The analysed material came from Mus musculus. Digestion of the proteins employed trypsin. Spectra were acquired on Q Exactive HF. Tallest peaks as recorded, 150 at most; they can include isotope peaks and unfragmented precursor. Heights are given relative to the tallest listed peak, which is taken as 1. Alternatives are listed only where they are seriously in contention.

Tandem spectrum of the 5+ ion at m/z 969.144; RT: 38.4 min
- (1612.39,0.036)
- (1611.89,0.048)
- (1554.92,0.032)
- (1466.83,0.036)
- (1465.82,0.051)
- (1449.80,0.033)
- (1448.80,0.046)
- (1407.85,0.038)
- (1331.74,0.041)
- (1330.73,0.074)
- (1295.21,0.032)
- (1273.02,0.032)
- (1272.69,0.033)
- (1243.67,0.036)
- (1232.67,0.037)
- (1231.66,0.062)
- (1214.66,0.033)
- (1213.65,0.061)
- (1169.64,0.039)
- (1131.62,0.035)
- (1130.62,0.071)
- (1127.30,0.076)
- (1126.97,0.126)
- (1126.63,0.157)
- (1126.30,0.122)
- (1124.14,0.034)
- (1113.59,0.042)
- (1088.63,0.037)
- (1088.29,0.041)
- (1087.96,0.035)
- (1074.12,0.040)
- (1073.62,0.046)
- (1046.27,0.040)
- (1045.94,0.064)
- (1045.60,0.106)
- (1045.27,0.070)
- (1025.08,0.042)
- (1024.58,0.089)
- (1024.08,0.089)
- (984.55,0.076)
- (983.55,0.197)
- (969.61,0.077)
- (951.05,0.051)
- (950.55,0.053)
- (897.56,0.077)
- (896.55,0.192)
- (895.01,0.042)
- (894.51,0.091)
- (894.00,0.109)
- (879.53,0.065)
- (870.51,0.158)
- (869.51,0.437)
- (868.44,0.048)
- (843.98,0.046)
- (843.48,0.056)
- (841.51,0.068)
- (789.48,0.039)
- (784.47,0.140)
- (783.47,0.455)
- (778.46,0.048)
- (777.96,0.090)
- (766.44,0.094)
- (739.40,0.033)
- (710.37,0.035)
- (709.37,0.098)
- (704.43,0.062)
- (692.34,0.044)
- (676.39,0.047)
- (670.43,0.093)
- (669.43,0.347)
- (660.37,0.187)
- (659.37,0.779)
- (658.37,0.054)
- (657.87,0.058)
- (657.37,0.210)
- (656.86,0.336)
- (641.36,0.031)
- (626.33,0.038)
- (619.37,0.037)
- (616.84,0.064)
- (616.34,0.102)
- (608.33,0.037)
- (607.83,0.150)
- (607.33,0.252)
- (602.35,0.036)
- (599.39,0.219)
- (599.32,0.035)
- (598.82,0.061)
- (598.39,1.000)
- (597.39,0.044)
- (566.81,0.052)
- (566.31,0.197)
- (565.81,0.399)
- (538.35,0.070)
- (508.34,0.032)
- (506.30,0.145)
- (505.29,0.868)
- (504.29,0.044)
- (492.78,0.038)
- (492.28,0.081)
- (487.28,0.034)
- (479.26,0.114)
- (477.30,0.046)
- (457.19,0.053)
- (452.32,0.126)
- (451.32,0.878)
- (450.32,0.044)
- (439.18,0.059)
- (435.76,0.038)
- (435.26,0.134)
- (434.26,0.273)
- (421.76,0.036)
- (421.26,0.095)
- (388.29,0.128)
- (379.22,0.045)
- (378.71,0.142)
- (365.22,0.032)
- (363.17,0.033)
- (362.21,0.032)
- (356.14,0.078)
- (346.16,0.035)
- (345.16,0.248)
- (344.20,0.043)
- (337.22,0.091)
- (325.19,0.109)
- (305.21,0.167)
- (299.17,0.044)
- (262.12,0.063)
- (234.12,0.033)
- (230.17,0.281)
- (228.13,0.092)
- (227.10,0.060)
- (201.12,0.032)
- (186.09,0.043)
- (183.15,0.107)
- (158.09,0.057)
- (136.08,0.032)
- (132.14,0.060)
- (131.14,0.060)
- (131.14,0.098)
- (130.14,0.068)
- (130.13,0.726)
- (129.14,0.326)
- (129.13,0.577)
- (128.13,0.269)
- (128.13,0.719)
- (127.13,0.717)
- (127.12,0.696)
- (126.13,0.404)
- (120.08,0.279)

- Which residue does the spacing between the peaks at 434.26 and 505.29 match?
  Gap: 71.03 | Match: alanine (A) | Residue mass: 71.04

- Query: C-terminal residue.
  K (lysine).

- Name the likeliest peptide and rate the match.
  [TMTpro]-EAPGPINFTVFLTMFGEK[TMTpro]LK[TMTpro]GADPEETILNAFK[TMTpro] [very high]

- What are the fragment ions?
  imm F 120.08, tag reporter 126.13, tag reporter 127.12, tag reporter 127.13, tag reporter 128.13, tag reporter 128.13, tag reporter 129.13, tag reporter 129.14, tag reporter 130.13, tag reporter 130.14, tag reporter 131.14, tag reporter 131.14, tag reporter 132.14, int. NA-CO 158.09, int. NA 186.09, int. TV 201.12, int. PE 227.10, int. IN 228.13, int. NF-CO 234.12, int. NF 262.12, int. LNA 299.17, whole tag 305.21, int. PIN 325.19, int. FLT-H2O 344.20, int. NFT-H2O 345.16, int. NFT-H2O iso1 346.16, int. PEE 356.14, int. FLT 362.21, int. NFT 363.17, int. PGPI 365.22, b1 434.26, b1 iso1 435.26, y1 451.32, y1 iso1 452.32, int. PEET 457.19, a2 477.30, int. PGPIN 479.26, b2-H2O 487.28, b2 505.29, b2 iso1 506.30, y2 598.39, y2 iso1 599.39, b3 602.35, int. GEK[TMTpro] 619.37, int. PGPINF 626.33, b4-H2O 641.36, b4 659.37, b4 iso1 660.37, y3 669.43, y3 iso1 670.43, int. K[TMTpro]GAD 676.39, y4-NH3 766.44, y4 783.47, y4 iso1 784.47, a6 841.51, b6 869.51, b6 iso1 870.51, y5-NH3 879.53, y5 896.55, y5 iso1 897.56, b7 983.55, b7 iso1 984.55, b20^3 1045.27, b20^3 iso1 1045.60, b20^3 iso2 1045.94, b20^3 iso3 1046.27, b22^3 1087.96, b22^3 iso1 1088.29, b22^3 iso2 1088.63, b23^3 1126.30, b23^3 iso1 1126.63, b23^3 iso2 1126.97, b23^3 iso3 1127.30, b8 1130.62, b8 iso1 1131.62, b9-H2O 1213.65, b9-H2O iso1 1214.66, b9 1231.66, b9 iso1 1232.67, b10 1330.73, b10 iso1 1331.74, y10-NH3 1448.80, y10-NH3 iso1 1449.80, y10 1465.82, y10 iso1 1466.83

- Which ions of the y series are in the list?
  y1, y2, y3, y4, y5 and y10.